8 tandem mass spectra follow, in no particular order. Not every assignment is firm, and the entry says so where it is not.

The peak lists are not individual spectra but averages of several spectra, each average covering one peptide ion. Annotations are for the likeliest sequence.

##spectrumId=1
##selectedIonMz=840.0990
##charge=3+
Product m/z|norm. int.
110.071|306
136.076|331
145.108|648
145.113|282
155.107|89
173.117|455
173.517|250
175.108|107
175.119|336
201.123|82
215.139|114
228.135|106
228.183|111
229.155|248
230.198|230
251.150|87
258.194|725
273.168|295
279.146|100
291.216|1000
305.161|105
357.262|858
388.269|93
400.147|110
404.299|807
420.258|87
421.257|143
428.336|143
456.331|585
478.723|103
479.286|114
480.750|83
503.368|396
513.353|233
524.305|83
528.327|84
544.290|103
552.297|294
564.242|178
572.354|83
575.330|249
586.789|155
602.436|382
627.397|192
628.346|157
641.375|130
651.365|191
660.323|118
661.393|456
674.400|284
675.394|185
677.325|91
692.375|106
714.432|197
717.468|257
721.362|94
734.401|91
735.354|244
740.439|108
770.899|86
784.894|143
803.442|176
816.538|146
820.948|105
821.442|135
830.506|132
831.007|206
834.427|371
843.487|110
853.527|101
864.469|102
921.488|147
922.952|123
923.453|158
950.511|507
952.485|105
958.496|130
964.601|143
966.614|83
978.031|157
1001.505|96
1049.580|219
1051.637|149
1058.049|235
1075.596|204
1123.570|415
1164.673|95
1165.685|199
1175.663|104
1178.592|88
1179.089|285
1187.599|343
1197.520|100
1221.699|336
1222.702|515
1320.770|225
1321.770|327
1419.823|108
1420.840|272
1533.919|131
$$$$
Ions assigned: 175.119 -> y1 +R | 421.257 -> y3 +VF | 575.330 -> y5 +GP | 674.400 -> y6 +V | 803.442 -> y7 +E | 950.511 -> y8 +F | 1049.580 -> y9 +V | 1321.770 -> y10 +K[iTRAQ4plex] | 661.393 -> y10 2+ | 820.948 -> y13 2+ +GFD | 864.469 -> y14 2+ +S | 921.488 -> y15 2+ +N | 978.031 -> y16 2+ +I | 1058.049 -> y17 2+ +C[Carbamidomethyl] | 1123.570 -> y18 2+ +M | 273.168 -> b1 +[iTRAQ4plex]-Q | 564.242 -> b3 +MC[Carbamidomethyl] | 677.325 -> b4 +I | 1197.520 -> b9 | 735.354 -> b10 2+ +K[iTRAQ4plex] | 784.894 -> b11 2+ +V | 922.952 -> b13 2+ +FE | 305.161 -> y2-NH3 | 834.427 -> p-NH3 3+ | 145.108 -> intact tag | 675.394 -> y6 iso1 | 821.442 -> y13 2+ iso1 | 923.453 -> b13 2+ iso1
Candidate sequences:
  [iTRAQ4plex]-QMC[Carbamidomethyl]INSGFDK[iTRAQ4plex]VFEVGPVFR 99%

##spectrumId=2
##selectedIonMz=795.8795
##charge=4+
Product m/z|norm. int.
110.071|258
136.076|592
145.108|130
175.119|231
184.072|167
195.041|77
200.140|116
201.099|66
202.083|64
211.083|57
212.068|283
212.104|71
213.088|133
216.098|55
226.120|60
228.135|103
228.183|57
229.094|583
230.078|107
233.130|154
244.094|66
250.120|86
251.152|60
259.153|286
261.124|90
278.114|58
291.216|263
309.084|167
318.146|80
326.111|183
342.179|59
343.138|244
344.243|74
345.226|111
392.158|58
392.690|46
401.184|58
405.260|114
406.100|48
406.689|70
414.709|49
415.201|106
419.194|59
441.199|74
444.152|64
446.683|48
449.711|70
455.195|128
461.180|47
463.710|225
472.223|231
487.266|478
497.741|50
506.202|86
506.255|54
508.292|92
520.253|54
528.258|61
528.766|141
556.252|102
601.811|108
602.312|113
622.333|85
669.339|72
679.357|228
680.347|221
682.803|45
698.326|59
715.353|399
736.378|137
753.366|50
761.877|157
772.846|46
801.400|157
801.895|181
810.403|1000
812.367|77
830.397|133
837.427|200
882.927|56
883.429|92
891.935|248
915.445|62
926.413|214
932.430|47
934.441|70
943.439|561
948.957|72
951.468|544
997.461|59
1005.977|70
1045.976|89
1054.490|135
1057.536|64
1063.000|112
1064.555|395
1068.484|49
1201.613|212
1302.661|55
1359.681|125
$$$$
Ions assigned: 175.119 -> y1 +R | 345.226 -> y3 +GL | 508.292 -> y4 +Y | 622.333 -> y5 +N | 736.378 -> y6 +N | 837.427 -> y7 +T | 951.468 -> y8 +N | 1064.555 -> y9 +L | 1201.613 -> y10 +H | 1302.661 -> y11 +T | 1359.681 -> y12 +G | 680.347 -> y12 2+ | 761.877 -> y13 2+ +Y | 810.403 -> y14 2+ +P | 891.935 -> y15 2+ +Y | 948.957 -> y16 2+ +N | 1005.977 -> y17 2+ +N | 1063.000 -> y18 2+ +N | 259.153 -> b1 +[iTRAQ4plex]-N | 487.266 -> b3 +ID | 715.353 -> b5 +NN | 943.439 -> b7 +NN | 934.441 -> y8-NH3 | 753.366 -> y13-NH3 2+ | 801.400 -> y14-H2O 2+ | 801.895 -> y14-NH3 2+ | 882.927 -> y15-H2O 2+ | 883.429 -> y15-NH3 2+ | 997.461 -> y17-NH3 2+ | 1054.490 -> y18-NH3 2+ | 698.326 -> b5-NH3 | 812.367 -> b6-NH3 | 926.413 -> b7-NH3 | 344.243 -> a2 | 915.445 -> a7 | 200.140 -> internal NI-CO | 201.099 -> internal NN-CO | 202.083 -> internal DN-CO | 216.098 -> internal NT | 228.135 -> internal NI | 229.094 -> internal NN | 230.078 -> internal DN | 233.130 -> internal YP-CO | 250.120 -> internal NY-CO | 251.152 -> internal HL | 261.124 -> internal YP | 278.114 -> internal NY | 318.146 -> internal PYG | 342.179 -> internal NNI | 343.138 -> internal NNN | 392.158 -> internal NNY | 419.194 -> internal PYGT | 506.202 -> internal NNNY | 556.252 -> internal PYGTH | 669.339 -> internal PYGTHL | 110.071 -> imm H | 136.076 -> imm Y | 145.108 -> intact tag
Candidate sequences:
  [iTRAQ4plex]-NIDNNNNINNNYPYGTHLNTNNYGLR 99%

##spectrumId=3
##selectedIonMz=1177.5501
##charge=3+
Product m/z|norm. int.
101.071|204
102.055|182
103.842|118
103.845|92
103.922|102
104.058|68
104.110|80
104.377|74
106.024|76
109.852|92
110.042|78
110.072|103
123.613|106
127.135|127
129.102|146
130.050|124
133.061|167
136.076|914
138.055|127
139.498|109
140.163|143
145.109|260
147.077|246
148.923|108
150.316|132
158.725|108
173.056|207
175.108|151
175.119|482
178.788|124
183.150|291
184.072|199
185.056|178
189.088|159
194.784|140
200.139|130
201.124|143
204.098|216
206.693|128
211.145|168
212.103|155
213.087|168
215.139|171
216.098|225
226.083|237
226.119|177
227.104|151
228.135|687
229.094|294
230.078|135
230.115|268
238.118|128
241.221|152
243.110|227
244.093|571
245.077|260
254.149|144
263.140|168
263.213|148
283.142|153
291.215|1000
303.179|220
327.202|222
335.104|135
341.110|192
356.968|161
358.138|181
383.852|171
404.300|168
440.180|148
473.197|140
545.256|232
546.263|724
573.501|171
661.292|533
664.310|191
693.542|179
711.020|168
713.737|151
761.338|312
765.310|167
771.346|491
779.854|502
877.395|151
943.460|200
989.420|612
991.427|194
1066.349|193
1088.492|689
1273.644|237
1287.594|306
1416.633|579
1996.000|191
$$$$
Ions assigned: 175.119 -> y1 +R | 303.179 -> y2 +Q | 546.263 -> y4 +NE | 661.292 -> y5 +D | 1287.594 -> y11 | 1416.633 -> y12 +E | 761.338 -> b5 | 989.420 -> b7 +NN | 1088.492 -> b8 +V | 327.202 -> internal LNV | 358.138 -> internal NEN | 101.071 -> imm Q | 102.055 -> imm E | 145.109 -> intact tag
Candidate sequences:
  [iTRAQ4plex]-QDMNQNNVNENILNVMVEGNNEVLDNEQR 90%

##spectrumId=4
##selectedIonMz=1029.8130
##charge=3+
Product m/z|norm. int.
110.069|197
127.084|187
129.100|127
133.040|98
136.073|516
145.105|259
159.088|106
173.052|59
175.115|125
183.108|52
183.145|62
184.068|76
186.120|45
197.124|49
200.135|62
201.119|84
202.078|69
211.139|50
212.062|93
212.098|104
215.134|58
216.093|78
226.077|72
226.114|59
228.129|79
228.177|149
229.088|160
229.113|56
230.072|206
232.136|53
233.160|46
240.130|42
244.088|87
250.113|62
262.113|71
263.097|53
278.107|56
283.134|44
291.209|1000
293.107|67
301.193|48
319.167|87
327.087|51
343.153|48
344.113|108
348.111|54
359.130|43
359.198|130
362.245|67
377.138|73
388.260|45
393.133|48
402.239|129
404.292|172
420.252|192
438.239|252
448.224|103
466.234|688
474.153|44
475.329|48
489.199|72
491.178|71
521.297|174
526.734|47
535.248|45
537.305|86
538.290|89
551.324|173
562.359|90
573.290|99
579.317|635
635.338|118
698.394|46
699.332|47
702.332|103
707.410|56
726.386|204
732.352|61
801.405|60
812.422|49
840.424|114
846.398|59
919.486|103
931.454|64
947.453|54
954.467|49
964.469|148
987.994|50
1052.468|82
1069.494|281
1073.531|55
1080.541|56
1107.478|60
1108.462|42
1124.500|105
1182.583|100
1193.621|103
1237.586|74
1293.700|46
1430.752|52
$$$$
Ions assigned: 291.209 -> y1 +K[iTRAQ4plex] | 420.252 -> y2 +E | 521.297 -> y3 +T | 635.338 -> y4 +N | 964.469 -> y7 +TNN | 1124.500 -> y8 +C[Carbamidomethyl] | 1237.586 -> y9 +L | 232.136 -> b1 +[iTRAQ4plex]-S | 319.167 -> b2 +S | 466.234 -> b3 +F | 579.317 -> b4 +I | 726.386 -> b5 +F | 840.424 -> b6 +N | 954.467 -> b7 +N | 1069.494 -> b8 +D | 1182.583 -> b9 +L | 402.239 -> y2-H2O | 732.352 -> y5-NH3 | 846.398 -> y6-NH3 | 947.453 -> y7-NH3 | 1107.478 -> y8-NH3 | 448.224 -> b3-H2O | 1052.468 -> b8-NH3 | 438.239 -> a3 | 551.324 -> a4 | 698.394 -> a5 | 812.422 -> a6 | 201.119 -> internal DL-CO | 202.078 -> internal ND-CO | 216.093 -> internal TN | 229.088 -> internal NN | 229.113 -> internal DL | 230.072 -> internal ND | 250.113 -> internal NY-CO | 262.113 -> internal FN | 263.097 -> internal FD | 278.107 -> internal NY | 293.107 -> internal YE | 343.153 -> internal NDL | 344.113 -> internal NND | 377.138 -> internal FDN | 393.133 -> internal DNY | 489.199 -> internal LC[Carbamidomethyl]TN | 491.178 -> internal FNND | 133.040 -> imm C(cam) | 136.073 -> imm Y | 145.105 -> intact tag | 1108.462 -> y8-NH3 iso1
Candidate sequences:
  [iTRAQ4plex]-SSFIFNNDLFDNYELC[Carbamidomethyl]TNNNTEK[iTRAQ4plex] 99%

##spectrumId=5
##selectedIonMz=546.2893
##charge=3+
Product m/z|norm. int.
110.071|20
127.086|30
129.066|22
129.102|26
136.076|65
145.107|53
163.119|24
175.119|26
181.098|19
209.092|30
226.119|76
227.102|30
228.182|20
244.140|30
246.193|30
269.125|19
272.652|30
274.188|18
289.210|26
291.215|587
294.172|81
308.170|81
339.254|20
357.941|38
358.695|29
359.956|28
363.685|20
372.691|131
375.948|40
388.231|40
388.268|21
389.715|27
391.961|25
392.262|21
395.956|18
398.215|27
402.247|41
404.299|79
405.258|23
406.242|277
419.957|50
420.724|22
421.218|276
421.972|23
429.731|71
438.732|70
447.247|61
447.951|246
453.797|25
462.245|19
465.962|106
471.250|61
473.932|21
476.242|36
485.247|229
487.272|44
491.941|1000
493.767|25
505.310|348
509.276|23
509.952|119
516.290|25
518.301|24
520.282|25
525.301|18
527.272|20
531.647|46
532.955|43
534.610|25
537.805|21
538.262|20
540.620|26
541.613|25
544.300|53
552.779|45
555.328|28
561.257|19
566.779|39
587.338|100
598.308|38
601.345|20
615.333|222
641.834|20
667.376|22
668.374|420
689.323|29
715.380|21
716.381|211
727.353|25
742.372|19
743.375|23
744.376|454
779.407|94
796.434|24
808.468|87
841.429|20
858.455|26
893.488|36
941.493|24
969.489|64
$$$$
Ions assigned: 291.215 -> y1 +K[iTRAQ4plex] | 406.242 -> y2 +D | 505.310 -> y3 +V | 668.374 -> y4 +Y | 796.434 -> y5 +Q | 893.488 -> y6 +P | 447.247 -> y6 2+ | 487.272 -> b3 +[iTRAQ4plex]-RGE | 244.140 -> b3 2+ | 544.300 -> b4 +G | 272.652 -> b4 2+ | 615.333 -> b5 +A | 308.170 -> b5 2+ | 744.376 -> b6 +E | 372.691 -> b6 2+ | 841.429 -> b7 +P | 421.218 -> b7 2+ | 969.489 -> b8 +Q | 485.247 -> b8 2+ | 566.779 -> b9 2+ +Y | 274.188 -> y1-NH3 | 388.231 -> y2-H2O | 779.407 -> y5-NH3 | 389.715 -> y5-H2O 2+ | 438.732 -> y6-NH3 2+ | 527.272 -> b4-NH3 | 598.308 -> b5-NH3 | 727.353 -> b6-NH3 | 363.685 -> b6-H2O 2+ | 476.242 -> b8-H2O 2+ | 587.338 -> a5 | 716.381 -> a6 | 941.493 -> a8 | 540.620 -> p-NH3 3+ | 129.066 -> internal GA | 209.092 -> internal EP-H2O | 226.119 -> internal PQ | 227.102 -> internal EP | 136.076 -> imm Y | 145.107 -> intact tag
Candidate sequences:
  [iTRAQ4plex]-RGEGAEPQYVDK[iTRAQ4plex] 99%

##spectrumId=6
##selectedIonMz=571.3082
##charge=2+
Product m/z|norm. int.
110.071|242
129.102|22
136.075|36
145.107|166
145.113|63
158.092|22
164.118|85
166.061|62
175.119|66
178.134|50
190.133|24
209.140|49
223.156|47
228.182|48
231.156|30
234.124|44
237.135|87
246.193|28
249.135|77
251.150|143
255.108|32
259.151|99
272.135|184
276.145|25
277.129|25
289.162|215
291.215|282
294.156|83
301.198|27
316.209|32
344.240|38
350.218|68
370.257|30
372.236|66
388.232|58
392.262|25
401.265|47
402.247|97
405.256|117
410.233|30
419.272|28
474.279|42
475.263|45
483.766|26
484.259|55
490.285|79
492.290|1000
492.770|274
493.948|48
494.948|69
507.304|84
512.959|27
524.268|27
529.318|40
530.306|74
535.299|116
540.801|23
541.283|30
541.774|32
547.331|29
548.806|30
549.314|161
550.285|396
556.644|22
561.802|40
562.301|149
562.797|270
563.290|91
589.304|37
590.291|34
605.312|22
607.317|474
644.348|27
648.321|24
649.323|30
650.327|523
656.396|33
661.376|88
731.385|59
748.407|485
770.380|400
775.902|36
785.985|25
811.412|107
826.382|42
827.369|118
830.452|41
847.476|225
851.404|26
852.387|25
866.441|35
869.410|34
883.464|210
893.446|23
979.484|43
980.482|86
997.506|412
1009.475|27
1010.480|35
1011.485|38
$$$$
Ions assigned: 291.215 -> y1 +K[iTRAQ4plex] | 405.256 -> y2 +N | 492.290 -> y3 +S | 607.317 -> y4 +D | 770.380 -> y5 +Y | 883.464 -> y6 +I | 259.151 -> b1 +[iTRAQ4plex]-N | 372.236 -> b2 +I | 535.299 -> b3 +Y | 650.327 -> b4 +D | 851.404 -> b6 +SN | 388.232 -> y2-NH3 | 474.279 -> y3-H2O | 475.263 -> y3-NH3 | 589.304 -> y4-H2O | 590.291 -> y4-NH3 | 866.441 -> y6-NH3 | 231.156 -> a1 | 344.240 -> a2 | 507.304 -> a3 | 562.301 -> p-H2O 2+ | 562.797 -> p-NH3 2+ | 136.075 -> imm Y | 145.107 -> intact tag | 563.290 -> p-NH3 2+ iso1
Candidate sequences:
  [iTRAQ4plex]-NIYDSNK[iTRAQ4plex] 50%
  [iTRAQ4plex]-NLYDSNK[iTRAQ4plex] 50%

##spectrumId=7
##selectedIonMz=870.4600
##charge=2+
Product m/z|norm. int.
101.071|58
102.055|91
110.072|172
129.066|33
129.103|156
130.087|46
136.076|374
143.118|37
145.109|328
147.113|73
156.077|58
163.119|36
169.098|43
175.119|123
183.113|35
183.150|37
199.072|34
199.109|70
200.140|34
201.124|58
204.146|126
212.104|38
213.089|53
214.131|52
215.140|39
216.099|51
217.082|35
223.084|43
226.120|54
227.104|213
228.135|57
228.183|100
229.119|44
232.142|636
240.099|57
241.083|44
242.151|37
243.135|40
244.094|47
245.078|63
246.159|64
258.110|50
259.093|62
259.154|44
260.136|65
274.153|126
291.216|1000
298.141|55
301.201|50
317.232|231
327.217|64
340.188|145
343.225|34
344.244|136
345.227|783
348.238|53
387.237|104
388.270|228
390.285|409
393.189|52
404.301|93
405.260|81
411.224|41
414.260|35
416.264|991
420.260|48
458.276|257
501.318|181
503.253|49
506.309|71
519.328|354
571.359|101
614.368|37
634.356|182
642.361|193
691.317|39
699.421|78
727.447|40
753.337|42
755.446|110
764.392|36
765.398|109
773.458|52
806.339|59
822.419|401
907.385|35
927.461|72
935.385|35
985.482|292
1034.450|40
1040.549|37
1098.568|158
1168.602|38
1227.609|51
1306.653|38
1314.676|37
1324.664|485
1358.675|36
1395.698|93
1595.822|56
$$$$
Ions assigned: 291.216 -> y1 +K[iTRAQ4plex] | 390.285 -> y2 +V | 519.328 -> y3 +E | 634.356 -> y4 +D | 765.398 -> y5 +M | 822.419 -> y6 +G | 985.482 -> y7 +Y | 1098.568 -> y8 +L | 1227.609 -> y9 +E | 1324.664 -> y10 +P | 1395.698 -> y11 +A | 232.142 -> b1 +[iTRAQ4plex]-S | 345.227 -> b2 +I | 416.264 -> b3 +A | 642.361 -> b5 +PE | 755.446 -> b6 +L | 501.318 -> y3-H2O | 1306.653 -> y10-H2O | 327.217 -> b2-H2O | 204.146 -> a1 | 317.232 -> a2 | 388.270 -> a3 | 614.368 -> a5 | 727.447 -> a6 | 169.098 -> internal AP | 199.109 -> internal PE-CO | 201.124 -> internal EV-CO | 215.140 -> internal EL-CO | 217.082 -> internal DE-CO | 227.104 -> internal PE | 229.119 -> internal EV | 243.135 -> internal EL | 245.078 -> internal DE | 298.141 -> internal APE | 340.188 -> internal PEL | 411.224 -> internal IAPE | 503.253 -> internal PELY | 691.317 -> internal PELYGM | 102.055 -> imm E | 136.076 -> imm Y | 145.109 -> intact tag
Candidate sequences:
  [iTRAQ4plex]-SIAPELYGMDEVK[iTRAQ4plex] 99%

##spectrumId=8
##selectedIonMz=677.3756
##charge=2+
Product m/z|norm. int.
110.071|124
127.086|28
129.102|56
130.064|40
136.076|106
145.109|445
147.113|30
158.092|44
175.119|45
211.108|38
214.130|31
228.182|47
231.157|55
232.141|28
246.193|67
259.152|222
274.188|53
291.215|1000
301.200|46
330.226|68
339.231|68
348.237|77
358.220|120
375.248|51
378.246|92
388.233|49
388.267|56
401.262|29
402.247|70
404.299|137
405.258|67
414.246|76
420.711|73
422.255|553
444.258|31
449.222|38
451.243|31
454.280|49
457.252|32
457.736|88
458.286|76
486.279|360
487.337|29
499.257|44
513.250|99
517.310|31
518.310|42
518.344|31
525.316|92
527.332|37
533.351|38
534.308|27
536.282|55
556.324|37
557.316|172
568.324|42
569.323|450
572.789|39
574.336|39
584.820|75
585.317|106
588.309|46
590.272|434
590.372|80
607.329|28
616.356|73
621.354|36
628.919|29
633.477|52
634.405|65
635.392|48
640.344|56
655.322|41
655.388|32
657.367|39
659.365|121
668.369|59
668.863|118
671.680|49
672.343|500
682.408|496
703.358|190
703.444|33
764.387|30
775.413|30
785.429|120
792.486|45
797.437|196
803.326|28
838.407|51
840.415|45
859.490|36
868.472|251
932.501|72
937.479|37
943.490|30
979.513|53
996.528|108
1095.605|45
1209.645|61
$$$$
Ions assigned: 291.215 -> y1 +K[iTRAQ4plex] | 422.255 -> y2 +M | 569.323 -> y3 +F | 682.408 -> y4 +L | 797.437 -> y5 +D | 868.472 -> y6 +A | 996.528 -> y7 +Q | 1095.605 -> y8 +V | 259.152 -> b1 +[iTRAQ4plex]-N | 358.220 -> b2 +V | 486.279 -> b3 +Q | 557.316 -> b4 +A | 672.343 -> b5 +D | 785.429 -> b6 +L | 932.501 -> b7 +F | 274.188 -> y1-NH3 | 979.513 -> y7-NH3 | 655.322 -> b5-NH3 | 231.157 -> a1 | 330.226 -> a2 | 458.286 -> a3 | 668.369 -> p-H2O 2+ | 668.863 -> p-NH3 2+ | 145.109 -> intact tag
Candidate sequences:
  [iTRAQ4plex]-NVQADLFMK[iTRAQ4plex] 99%

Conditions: The sample analysed here came from Plasmodium falciparum. Fragmentation = HCD.